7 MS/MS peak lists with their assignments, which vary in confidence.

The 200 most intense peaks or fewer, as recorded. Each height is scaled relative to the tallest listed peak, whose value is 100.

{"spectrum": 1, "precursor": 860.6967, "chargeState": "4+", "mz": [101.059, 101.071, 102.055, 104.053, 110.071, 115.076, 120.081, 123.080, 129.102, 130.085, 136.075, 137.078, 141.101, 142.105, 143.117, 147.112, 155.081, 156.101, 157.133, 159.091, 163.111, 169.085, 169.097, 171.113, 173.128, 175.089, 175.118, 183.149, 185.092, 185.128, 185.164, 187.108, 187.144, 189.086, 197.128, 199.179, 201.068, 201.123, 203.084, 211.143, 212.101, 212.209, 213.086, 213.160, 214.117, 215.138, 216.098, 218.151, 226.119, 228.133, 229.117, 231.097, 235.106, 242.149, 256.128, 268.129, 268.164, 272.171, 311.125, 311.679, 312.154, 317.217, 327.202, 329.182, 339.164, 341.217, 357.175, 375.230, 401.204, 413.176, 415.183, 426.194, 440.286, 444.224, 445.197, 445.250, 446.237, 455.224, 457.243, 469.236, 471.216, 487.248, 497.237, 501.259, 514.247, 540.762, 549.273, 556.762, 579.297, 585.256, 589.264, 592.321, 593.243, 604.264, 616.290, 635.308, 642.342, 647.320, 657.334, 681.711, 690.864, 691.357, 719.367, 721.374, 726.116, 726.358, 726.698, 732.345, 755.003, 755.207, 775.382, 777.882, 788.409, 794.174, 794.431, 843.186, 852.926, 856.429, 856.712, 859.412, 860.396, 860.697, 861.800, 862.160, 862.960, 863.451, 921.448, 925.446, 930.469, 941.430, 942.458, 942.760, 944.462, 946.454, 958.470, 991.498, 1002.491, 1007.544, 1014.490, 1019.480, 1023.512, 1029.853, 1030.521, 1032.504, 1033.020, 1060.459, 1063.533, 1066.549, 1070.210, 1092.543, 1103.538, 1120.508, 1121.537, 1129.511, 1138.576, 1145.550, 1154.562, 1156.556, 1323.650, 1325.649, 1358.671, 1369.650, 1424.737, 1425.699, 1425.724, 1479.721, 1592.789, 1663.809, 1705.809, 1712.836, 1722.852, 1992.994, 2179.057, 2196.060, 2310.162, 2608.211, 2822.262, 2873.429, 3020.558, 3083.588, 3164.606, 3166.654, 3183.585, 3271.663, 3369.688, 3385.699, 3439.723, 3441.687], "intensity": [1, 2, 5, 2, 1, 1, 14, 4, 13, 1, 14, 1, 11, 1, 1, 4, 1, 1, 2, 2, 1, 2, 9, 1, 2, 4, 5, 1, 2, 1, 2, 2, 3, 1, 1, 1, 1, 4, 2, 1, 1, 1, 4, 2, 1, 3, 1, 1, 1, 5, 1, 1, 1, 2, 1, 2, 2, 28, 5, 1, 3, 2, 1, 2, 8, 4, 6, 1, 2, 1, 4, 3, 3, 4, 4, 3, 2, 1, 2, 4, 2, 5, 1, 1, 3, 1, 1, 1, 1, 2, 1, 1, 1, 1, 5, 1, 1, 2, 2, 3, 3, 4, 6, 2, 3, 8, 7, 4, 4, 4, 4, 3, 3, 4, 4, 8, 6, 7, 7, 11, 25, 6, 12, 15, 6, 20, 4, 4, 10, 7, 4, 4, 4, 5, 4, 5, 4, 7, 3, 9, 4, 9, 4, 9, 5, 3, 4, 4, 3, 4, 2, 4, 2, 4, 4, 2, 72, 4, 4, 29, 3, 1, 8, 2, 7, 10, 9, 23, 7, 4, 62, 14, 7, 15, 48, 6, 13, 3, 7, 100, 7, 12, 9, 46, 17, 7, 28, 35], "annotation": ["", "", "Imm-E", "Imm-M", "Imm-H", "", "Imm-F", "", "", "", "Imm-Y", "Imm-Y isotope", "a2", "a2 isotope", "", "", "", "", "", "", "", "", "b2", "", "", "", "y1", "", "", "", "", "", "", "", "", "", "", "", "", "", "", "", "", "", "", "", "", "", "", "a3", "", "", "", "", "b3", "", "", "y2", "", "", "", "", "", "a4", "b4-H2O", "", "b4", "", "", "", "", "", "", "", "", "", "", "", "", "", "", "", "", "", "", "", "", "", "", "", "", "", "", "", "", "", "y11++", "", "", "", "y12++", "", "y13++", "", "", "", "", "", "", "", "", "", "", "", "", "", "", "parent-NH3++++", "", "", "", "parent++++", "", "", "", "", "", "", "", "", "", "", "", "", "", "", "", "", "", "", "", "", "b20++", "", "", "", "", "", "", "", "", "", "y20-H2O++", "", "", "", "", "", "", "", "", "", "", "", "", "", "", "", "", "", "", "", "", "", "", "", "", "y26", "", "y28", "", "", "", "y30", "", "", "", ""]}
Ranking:
1. APSTPLLTVRGSEGLYM(+15.99)VNGPPHFTESTVLPR	possible, 60%
2. none of these	possible, 40%

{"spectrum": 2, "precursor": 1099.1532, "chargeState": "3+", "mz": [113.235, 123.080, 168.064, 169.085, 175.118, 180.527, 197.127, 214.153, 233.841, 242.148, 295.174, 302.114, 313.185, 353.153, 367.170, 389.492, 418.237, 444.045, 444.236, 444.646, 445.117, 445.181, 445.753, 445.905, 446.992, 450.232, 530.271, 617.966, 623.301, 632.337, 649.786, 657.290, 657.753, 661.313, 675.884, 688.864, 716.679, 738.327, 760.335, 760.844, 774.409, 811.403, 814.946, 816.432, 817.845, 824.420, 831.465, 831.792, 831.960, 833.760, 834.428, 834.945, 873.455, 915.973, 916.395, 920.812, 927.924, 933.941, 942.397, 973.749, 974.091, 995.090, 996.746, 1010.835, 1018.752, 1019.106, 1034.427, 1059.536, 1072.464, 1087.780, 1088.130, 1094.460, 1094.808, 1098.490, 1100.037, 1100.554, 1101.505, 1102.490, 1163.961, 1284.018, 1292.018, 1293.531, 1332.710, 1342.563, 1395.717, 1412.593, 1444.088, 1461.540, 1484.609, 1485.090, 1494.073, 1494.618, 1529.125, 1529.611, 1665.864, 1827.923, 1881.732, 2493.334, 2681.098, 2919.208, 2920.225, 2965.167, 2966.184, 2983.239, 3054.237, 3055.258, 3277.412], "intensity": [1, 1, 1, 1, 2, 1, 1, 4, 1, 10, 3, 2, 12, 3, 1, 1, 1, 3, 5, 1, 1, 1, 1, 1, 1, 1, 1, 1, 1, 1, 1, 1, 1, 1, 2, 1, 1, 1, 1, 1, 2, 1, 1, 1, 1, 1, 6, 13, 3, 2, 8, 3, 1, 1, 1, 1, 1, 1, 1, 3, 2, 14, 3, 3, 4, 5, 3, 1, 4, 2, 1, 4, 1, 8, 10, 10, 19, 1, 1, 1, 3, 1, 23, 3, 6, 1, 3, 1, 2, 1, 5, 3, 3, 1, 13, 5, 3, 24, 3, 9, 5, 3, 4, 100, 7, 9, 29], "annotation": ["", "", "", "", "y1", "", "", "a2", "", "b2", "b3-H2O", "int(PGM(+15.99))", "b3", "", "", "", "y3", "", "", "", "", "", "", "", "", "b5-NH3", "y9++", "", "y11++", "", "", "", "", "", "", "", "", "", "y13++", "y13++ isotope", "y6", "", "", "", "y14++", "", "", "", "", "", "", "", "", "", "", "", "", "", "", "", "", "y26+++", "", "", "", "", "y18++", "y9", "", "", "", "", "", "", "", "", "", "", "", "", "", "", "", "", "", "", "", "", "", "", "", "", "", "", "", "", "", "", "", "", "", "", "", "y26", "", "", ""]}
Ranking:
1. QLAPGM(+15.99)VQQMQSVC(+57.02)SDC(+57.02)NGEGEVINEKDR	likely, 75%
2. QLAPGMVQQM(+15.99)QSVC(+57.02)SDC(+57.02)NGEGEVINEKDR	unlikely, 15%

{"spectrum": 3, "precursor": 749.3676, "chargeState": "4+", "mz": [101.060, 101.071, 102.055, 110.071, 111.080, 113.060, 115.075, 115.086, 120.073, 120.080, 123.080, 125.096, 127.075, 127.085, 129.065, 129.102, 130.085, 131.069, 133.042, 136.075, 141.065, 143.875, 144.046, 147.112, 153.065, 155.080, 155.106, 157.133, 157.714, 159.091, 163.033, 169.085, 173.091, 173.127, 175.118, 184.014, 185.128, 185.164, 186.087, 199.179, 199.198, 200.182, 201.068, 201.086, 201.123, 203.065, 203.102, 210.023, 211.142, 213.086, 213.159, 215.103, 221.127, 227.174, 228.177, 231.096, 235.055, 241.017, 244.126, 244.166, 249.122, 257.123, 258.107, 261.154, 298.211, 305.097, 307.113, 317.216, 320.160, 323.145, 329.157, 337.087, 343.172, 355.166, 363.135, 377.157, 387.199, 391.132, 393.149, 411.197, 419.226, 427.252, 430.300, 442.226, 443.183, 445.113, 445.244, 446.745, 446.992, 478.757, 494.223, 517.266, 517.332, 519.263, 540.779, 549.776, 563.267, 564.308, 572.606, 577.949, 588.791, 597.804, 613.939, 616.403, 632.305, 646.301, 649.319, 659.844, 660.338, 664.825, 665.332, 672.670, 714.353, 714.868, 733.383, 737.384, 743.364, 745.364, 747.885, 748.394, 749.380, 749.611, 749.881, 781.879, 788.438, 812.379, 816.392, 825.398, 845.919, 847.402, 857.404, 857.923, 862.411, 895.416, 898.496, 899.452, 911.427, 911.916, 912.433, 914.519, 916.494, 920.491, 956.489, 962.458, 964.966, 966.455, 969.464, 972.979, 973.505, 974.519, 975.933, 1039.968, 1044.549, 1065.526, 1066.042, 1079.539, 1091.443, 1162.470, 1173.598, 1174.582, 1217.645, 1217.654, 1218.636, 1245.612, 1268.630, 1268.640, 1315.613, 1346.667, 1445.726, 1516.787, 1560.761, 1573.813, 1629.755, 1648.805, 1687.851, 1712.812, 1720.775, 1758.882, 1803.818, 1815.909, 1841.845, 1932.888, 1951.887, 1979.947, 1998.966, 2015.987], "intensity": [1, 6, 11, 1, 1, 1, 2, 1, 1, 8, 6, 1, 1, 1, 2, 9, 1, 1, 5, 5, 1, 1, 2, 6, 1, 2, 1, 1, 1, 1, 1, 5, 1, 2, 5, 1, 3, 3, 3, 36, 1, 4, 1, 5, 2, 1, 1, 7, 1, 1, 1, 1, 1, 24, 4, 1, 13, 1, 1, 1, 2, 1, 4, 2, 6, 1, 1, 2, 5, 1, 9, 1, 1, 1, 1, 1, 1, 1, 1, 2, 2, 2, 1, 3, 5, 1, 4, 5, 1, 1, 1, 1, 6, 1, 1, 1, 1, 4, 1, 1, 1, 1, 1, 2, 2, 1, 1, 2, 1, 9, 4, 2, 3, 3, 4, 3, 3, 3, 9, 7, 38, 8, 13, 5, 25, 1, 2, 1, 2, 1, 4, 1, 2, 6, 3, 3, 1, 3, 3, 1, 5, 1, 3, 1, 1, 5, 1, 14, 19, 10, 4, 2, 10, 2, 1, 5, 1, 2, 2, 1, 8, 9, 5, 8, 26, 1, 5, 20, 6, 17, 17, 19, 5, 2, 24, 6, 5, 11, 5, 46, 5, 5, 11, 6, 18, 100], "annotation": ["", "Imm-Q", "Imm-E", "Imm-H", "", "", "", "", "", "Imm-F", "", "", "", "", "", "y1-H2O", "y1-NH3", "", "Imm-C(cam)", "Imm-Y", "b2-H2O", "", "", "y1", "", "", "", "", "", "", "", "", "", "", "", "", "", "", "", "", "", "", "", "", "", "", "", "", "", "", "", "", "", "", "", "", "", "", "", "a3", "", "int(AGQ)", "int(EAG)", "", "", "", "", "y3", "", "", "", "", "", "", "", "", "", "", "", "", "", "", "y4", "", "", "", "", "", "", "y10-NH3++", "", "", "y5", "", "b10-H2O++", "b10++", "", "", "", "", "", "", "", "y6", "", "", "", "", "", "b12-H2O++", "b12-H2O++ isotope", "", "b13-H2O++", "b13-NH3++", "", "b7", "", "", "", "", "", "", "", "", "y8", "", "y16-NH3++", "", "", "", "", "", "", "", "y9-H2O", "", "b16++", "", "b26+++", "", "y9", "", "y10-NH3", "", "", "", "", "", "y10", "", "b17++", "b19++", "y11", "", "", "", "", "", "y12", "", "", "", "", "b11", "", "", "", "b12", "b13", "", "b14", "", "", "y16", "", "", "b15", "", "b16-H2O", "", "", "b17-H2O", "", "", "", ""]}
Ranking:
1. TGLKAHEPTYFTVDC(+57.02)TEAGQGDVSIGIK	confident, 99%

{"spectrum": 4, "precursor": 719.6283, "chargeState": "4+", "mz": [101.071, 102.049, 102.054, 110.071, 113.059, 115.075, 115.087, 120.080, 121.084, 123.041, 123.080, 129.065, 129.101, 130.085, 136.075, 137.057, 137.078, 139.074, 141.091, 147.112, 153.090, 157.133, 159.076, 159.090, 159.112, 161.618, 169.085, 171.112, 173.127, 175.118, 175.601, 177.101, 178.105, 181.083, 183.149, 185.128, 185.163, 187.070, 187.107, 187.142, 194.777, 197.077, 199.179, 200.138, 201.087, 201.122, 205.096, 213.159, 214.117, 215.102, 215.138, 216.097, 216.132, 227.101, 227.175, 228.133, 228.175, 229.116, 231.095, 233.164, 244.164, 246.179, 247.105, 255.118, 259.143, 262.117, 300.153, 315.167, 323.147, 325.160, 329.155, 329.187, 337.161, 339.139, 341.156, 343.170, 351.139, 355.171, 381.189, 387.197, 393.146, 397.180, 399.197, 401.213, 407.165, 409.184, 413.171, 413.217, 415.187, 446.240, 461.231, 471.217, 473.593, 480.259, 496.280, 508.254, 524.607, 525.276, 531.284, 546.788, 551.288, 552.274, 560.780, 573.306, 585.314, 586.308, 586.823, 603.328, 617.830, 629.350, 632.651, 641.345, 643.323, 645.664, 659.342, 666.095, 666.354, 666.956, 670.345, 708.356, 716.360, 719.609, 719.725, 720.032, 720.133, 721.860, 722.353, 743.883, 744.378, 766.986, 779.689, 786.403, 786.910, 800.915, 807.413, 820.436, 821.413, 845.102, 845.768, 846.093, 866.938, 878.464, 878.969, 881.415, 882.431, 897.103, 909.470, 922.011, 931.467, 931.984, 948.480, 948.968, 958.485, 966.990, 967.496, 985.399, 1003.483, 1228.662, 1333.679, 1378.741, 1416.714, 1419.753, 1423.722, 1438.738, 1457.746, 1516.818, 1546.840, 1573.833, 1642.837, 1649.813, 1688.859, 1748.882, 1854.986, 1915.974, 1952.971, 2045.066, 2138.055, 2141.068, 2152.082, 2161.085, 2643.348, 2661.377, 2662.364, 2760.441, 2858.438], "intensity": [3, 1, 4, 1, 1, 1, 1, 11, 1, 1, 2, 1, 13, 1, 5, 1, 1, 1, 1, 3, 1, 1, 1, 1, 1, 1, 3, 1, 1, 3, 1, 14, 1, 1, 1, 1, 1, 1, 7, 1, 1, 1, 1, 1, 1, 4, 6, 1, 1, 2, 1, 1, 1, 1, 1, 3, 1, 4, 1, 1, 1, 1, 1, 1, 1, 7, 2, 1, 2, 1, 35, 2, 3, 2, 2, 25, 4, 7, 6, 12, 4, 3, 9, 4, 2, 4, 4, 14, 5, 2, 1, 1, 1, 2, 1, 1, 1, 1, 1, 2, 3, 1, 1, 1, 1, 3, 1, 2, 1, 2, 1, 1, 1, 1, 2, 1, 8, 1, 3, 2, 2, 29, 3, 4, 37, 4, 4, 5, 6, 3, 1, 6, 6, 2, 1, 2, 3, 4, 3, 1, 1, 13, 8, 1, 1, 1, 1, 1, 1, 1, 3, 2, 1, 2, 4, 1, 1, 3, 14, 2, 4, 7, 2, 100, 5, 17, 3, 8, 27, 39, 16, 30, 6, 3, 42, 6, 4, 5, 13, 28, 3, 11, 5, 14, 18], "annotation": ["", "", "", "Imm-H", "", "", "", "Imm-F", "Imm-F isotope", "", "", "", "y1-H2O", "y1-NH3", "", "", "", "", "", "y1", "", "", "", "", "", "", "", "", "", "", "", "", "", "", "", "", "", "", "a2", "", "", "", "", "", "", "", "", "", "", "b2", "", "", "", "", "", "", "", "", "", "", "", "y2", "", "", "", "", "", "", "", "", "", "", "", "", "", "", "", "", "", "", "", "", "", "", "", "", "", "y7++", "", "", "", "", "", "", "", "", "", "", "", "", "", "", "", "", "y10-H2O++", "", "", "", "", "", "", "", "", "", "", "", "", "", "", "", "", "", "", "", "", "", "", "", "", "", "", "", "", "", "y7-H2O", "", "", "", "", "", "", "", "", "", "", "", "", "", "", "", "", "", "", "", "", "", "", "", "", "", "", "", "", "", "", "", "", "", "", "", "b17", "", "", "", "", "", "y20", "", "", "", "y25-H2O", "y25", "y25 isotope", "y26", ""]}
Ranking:
1. DVPLTVLPSDAGIPDTPFSKDRNGHVK	possible, 60%
2. none of these	possible, 40%

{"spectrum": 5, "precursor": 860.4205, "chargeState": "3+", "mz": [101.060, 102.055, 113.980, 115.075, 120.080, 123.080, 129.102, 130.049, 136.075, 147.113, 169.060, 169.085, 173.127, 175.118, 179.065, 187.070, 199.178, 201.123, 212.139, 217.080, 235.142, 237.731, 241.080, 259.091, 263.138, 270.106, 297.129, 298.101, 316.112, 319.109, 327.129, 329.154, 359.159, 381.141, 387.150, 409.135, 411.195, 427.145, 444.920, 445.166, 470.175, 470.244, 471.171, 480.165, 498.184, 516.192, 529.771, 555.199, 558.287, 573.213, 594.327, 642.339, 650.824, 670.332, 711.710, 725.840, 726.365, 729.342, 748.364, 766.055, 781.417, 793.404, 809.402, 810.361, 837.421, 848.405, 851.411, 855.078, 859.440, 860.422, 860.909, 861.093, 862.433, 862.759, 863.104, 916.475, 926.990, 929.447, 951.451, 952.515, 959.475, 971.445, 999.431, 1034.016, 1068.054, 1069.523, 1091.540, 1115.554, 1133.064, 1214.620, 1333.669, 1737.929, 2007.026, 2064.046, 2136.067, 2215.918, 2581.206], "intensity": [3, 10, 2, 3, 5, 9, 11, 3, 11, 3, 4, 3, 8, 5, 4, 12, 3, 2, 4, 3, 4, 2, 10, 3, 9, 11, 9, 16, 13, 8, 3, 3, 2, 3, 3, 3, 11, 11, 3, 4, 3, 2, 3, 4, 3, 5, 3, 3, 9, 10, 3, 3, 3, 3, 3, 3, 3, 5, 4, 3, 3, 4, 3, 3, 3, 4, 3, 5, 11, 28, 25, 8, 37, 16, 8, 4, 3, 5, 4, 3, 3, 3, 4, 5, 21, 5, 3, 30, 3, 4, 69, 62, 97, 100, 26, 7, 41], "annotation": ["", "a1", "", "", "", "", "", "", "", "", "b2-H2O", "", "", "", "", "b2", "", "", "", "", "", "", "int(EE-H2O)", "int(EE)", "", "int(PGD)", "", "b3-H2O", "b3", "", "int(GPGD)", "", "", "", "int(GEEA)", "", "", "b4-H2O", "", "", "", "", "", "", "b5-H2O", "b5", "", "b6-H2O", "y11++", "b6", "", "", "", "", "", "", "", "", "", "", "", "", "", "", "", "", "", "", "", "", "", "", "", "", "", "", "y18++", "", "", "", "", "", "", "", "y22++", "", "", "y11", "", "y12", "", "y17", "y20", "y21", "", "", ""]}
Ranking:
1. EGEEAGPGDPLLEAVPKAGNEKDVSA	probable, 90%

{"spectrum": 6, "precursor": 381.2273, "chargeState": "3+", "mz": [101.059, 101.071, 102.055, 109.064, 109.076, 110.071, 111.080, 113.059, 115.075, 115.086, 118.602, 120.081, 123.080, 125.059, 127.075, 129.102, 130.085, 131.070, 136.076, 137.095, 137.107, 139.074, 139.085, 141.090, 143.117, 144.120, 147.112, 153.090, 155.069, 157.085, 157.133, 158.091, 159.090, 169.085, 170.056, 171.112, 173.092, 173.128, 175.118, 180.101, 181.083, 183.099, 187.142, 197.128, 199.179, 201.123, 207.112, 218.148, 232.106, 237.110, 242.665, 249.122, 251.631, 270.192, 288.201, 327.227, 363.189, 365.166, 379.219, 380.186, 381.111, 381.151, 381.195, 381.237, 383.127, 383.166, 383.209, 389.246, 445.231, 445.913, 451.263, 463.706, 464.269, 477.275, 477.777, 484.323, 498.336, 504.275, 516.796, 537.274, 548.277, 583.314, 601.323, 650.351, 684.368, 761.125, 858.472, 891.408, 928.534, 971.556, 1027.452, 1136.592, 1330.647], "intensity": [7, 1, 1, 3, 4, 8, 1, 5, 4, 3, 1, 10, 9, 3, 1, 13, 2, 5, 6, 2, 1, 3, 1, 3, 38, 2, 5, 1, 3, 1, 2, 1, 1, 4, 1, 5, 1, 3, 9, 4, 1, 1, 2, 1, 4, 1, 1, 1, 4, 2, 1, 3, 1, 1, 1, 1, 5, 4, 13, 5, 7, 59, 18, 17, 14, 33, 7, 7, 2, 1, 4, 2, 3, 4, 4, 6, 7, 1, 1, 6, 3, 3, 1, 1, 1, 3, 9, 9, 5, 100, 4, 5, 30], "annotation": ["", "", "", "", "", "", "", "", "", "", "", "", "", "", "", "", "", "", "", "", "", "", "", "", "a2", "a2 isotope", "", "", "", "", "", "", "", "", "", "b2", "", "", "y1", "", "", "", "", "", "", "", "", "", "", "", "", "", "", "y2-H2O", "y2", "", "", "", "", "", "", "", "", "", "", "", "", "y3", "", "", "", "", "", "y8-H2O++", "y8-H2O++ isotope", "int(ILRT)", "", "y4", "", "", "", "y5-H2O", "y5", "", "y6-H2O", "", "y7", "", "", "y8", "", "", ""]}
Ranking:
1. GILRTPDTIR	confident, 99%

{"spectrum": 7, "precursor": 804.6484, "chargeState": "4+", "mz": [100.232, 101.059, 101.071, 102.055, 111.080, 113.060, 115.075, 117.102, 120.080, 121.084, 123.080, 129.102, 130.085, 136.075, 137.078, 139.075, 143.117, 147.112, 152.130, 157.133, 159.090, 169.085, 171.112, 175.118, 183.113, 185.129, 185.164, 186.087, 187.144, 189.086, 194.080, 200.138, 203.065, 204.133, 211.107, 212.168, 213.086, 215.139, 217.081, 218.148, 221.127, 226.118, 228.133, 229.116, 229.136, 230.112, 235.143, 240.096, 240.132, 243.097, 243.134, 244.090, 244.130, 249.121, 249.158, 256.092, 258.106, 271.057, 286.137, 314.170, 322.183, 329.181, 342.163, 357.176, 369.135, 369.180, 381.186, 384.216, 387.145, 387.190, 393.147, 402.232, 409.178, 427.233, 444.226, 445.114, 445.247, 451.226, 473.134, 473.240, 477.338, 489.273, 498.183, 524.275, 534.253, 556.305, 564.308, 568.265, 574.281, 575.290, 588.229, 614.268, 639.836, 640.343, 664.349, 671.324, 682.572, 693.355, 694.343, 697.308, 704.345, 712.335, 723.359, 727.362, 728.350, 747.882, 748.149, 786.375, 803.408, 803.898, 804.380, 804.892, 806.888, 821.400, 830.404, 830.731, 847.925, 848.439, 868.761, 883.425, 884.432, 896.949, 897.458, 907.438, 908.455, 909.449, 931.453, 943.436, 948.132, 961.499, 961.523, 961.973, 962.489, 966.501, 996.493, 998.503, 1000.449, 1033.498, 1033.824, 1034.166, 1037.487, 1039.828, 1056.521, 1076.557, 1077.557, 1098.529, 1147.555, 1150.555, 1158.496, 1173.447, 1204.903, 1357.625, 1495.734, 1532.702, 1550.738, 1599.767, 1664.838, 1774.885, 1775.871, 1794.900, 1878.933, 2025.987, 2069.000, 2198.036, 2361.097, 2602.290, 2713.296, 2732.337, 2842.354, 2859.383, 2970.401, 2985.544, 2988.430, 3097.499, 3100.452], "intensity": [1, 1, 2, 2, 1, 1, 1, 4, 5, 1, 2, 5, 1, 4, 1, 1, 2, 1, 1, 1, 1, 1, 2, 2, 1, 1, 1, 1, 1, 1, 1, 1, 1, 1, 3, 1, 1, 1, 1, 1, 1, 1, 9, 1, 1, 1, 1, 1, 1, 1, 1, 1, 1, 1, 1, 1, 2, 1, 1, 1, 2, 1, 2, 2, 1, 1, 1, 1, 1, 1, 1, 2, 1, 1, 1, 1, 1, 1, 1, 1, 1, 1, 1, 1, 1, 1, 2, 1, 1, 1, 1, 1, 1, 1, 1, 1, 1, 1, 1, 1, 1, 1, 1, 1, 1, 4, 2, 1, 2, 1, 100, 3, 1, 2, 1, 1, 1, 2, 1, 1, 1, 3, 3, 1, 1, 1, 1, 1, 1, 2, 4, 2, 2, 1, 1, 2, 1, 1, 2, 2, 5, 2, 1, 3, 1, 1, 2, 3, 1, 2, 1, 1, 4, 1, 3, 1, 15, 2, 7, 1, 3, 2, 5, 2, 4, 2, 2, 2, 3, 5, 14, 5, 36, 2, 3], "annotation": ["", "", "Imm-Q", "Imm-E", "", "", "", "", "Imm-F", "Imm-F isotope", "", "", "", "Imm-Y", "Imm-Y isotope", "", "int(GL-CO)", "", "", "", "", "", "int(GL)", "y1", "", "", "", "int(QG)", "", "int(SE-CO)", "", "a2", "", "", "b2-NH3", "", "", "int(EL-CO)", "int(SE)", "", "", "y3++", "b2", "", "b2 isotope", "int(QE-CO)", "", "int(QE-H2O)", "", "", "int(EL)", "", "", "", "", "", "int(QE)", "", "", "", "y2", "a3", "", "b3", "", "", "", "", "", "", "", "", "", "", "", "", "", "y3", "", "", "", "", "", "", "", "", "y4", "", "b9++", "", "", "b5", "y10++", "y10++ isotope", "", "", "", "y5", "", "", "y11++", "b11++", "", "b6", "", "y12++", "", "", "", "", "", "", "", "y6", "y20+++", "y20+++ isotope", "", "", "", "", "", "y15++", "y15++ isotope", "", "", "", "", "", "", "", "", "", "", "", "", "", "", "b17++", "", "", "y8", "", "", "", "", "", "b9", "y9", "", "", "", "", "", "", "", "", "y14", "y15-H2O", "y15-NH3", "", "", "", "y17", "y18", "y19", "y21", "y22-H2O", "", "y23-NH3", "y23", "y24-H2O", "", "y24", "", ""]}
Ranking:
1. VQEQELKYEFEQGLSEKLSEQELEFR	confident, 99%

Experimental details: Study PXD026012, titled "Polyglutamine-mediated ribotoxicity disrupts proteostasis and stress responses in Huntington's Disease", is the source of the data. Organisms in this study: Homo sapiens and Mus musculus. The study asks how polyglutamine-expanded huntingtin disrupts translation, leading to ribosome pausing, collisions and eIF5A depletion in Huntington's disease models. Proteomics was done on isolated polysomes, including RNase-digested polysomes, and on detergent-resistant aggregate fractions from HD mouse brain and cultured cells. Polysome or detergent-resistant aggregate proteins precipitated with methanol-chloroform, reduced, alkylated and trypsin digested in urea. Peptides were separated by nanoLC on a C18 EASY-Spray column and analysed by data-dependent MS/MS on a Q Exactive Plus or Orbitrap Elite. Enzyme used for proteolysis: trypsin. Where isotope peaks gave a fragment's charge, it was converted to its singly charged m/z.